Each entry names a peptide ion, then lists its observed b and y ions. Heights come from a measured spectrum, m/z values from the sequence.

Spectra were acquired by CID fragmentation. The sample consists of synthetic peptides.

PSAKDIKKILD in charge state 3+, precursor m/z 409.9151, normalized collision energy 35
[365.247,999] [y6^2+]  [384.224,20] [b4]  [488.308,30] [y4]  [491.308,10] [b9^2+]  [499.251,190] [b5]  [522.327,60] [y9^2+]  [547.850,30] [b10^2+]  [565.843,80] [y10^2+]  [616.403,20] [y5]

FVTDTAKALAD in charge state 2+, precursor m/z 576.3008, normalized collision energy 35
[205.082,150] [y2]  [247.144,260] [b2]  [259.153,20] [y5^2+]  [318.166,50] [y3]  [345.195,20] [y7^2+]  [348.192,70] [b3]  [389.203,70] [y4]  [402.709,30] [y8^2+]  [417.721,30] [b8^2+]  [453.232,130] [y9^2+]
[463.219,100] [b4]  [474.263,140] [b9^2+]  [502.767,90] [y10^2+]  [509.782,819] [b10^2+]  [517.298,200] [y5]  [564.266,240] [b5]  [588.335,140] [y6]  [635.304,180] [b6]  [689.383,140] [y7]  [763.398,70] [b7]
[804.410,160] [y8]  [834.436,110] [b8]  [905.457,999] [y9]  [947.520,569] [b9]  [1004.526,20] [y10]  [1018.557,120] [b10]

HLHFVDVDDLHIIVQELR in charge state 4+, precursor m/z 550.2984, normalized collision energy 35
[175.119,20] [y1]  [251.150,150] [b2]  [268.142,130] [b4^2+]  [288.203,210] [y2]  [317.677,170] [b5^2+]  [375.190,240] [b6^2+]  [388.209,110] [b3]  [417.246,50] [y3]  [424.724,170] [b7^2+]  [435.774,30] [y7^2+]
[443.551,549] [b11^3+]  [481.246,400] [b12^3+]  [482.238,100] [b8^2+]  [483.940,20] [y12^3+]  [504.303,100] [y8^2+]  [518.940,120] [b13^3+]  [522.282,30] [y13^3+]  [535.278,140] [b4]  [539.751,999] [b9^2+]  [545.304,100] [y4]
[560.846,519] [y9^2+]  [594.649,50] [b15^3+]  [596.293,100] [b10^2+]  [604.328,20] [y15^3+]  [618.359,50] [y10^2+]  [634.346,50] [b5]  [637.664,30] [b16^3+]  [644.373,240] [y5]  [664.823,180] [b11^2+]  [675.872,220] [y11^2+]
[687.709,30] [y17^3+]  [721.365,80] [b12^2+]  [725.407,180] [y12^2+]  [749.373,40] [b6]  [757.457,360] [y6]  [777.907,120] [b13^2+]  [782.920,939] [y13^2+]  [827.441,80] [b14^2+]  [832.454,120] [y14^2+]  [870.541,240] [y7]
[891.470,60] [b15^2+]  [1007.600,20] [y8]  [1078.495,20] [b9]  [1191.579,10] [b10]

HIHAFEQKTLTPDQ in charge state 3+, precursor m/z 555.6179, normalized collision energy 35
[251.150,20] [b2]  [262.103,50] [y2]  [303.661,20] [b5^2+]  [359.156,410] [y3]  [368.182,70] [b6^2+]  [388.209,10] [b3]  [432.212,50] [b7^2+]  [459.246,30] [b4]  [460.204,240] [y4]  [496.259,80] [b8^2+]
[530.269,50] [y9^2+]  [546.783,120] [b9^2+]  [603.325,280] [b10^2+]  [603.804,270] [y10^2+]  [606.315,50] [b5]  [639.322,30] [y11^2+]  [653.849,899] [b11^2+]  [674.336,30] [y6]  [702.375,80] [b12^2+]  [707.852,20] [y12^2+]
[735.357,40] [b6]  [759.889,999] [b13^2+]  [764.394,10] [y13^2+]  [802.430,30] [y7]  [863.416,40] [b7]  [930.489,10] [y8]  [1059.532,10] [y9]

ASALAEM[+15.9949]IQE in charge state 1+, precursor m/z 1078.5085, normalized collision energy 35
[389.203,40] [y3]  [536.238,100] [y4]  [543.277,40] [b6]  [665.281,80] [y5]  [690.313,380] [b7]  [736.318,120] [y6]  [803.397,999] [b8]  [849.402,190] [y7]  [920.439,140] [y8]  [931.455,939] [b9]

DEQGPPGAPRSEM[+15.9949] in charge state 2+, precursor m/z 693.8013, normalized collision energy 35
[245.077,40] [b2]  [373.135,60] [b3]  [382.128,20] [y3]  [430.157,190] [b4]  [479.227,819] [y9^2+]  [507.737,90] [y10^2+]  [527.210,30] [b5]  [538.229,20] [y4]  [571.767,280] [y11^2+]  [611.278,50] [b12^2+]
[624.262,30] [b6]  [635.282,999] [y5]  [636.288,240] [y12^2+]  [681.284,40] [b7]  [706.319,100] [y6]  [752.321,420] [b8]  [763.340,100] [y7]  [849.374,10] [b9]  [860.393,220] [y8]  [957.446,410] [y9]
[1005.475,50] [b10]  [1014.467,460] [y10]  [1092.507,30] [b11]  [1221.549,100] [b12]

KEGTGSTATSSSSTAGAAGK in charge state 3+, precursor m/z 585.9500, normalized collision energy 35
[204.134,111] [y2]  [275.171,222] [y3]  [346.208,222] [y4]  [403.230,999] [y5]  [417.204,111] [b9^2+]  [460.720,222] [b10^2+]  [474.267,777] [y6]  [504.236,333] [b11^2+]  [512.749,222] [y12^2+]  [547.752,333] [b12^2+]
[548.267,222] [y13^2+]  [575.315,777] [y7]  [642.307,333] [y15^2+]  [662.347,999] [y8]  [677.310,333] [b15^2+]  [705.821,222] [b16^2+]  [732.352,555] [b8]  [741.339,444] [b17^2+]  [749.379,777] [y9]  [776.858,666] [b18^2+]
[805.369,222] [b19^2+]  [833.400,222] [b9]  [836.411,444] [y10]  [923.443,222] [y11]

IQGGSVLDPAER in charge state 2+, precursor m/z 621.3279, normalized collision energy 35
[242.150,200] [b2]  [299.171,30] [b3]  [356.193,20] [b4]  [443.225,30] [b5]  [472.251,649] [y4]  [542.293,130] [b6]  [564.786,150] [y11^2+]  [587.278,400] [y5]  [655.377,90] [b7]  [700.362,519] [y6]
[770.404,270] [b8]  [799.431,190] [y7]  [886.463,90] [y8]  [943.484,80] [y9]  [1000.506,999] [y10]  [1067.537,20] [b11]

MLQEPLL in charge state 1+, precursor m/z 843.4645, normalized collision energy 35
[245.186,30] [y2]  [342.239,480] [y3]  [373.190,170] [b3]  [471.281,160] [y4]  [502.233,999] [b4]  [599.340,220] [y5]  [712.424,689] [y6]

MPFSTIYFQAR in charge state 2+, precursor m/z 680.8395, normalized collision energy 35
[229.101,50] [b2]  [246.156,50] [y2]  [374.215,150] [y3]  [376.169,380] [b3]  [449.743,30] [y7^2+]  [463.201,120] [b4]  [521.283,500] [y4]  [564.249,110] [b5]  [566.793,120] [y9^2+]  [615.319,999] [y10^2+]
[684.346,160] [y5]  [797.430,619] [y6]  [840.396,90] [b7]  [898.478,509] [y7]  [985.510,669] [y8]  [987.464,70] [b8]  [1115.523,60] [b9]  [1132.579,420] [y9]  [1186.560,30] [b10]  [1229.631,140] [y10]

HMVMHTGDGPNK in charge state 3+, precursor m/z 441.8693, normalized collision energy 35
[147.113,120] [y1]  [208.119,60] [y4^2+]  [261.156,20] [y2]  [265.632,20] [y5^2+]  [269.107,440] [b2]  [318.641,959] [b5^2+]  [344.667,320] [y7^2+]  [358.208,40] [y3]  [368.175,180] [b3]  [369.165,869] [b6^2+]
[397.675,200] [b7^2+]  [413.196,240] [y8^2+]  [415.230,999] [y4]  [455.189,999] [b8^2+]  [478.716,120] [y9^2+]  [483.700,280] [b9^2+]  [499.216,579] [b4]  [528.251,500] [y10^2+]  [530.257,140] [y5]  [532.226,90] [b10^2+]
[587.278,669] [y6]  [589.247,919] [b11^2+]  [593.771,689] [y11^2+]  [636.274,240] [b5]  [688.326,819] [y7]  [794.344,10] [b7]  [825.385,40] [y8]  [909.371,40] [b8]  [956.425,10] [y9]  [966.392,10] [b9]